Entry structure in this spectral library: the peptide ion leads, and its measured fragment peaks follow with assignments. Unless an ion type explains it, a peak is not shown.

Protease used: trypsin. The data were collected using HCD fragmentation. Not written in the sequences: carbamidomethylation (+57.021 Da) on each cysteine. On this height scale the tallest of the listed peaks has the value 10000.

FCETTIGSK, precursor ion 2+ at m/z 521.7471
84.081 [630] Imm-K-NH3
86.097 [772] Imm-L/I
102.055 [333] Imm-E
120.081 [10000] Imm-F
129.102 [1561] y1-H2O
130.087 [376] y1-NH3
133.043 [606] Imm-C(cam)
147.113 [959] y1
234.145 [563] y2
262.087 [231] internal-CE-CO
280.110 [444] a2
290.081 [461] internal-CE
291.166 [1986] y3
308.106 [770] b2
314.135 [490] internal-ETT-H2O
332.146 [302] internal-ETT
404.252 [1476] y4
439.209 [321] y8-H2O++
448.212 [437] y8++
505.300 [594] y5
606.347 [1300] y6
717.378 [549] y7-H2O
735.389 [2043] y7
895.417 [1117] y8
Posterior probability: 0.99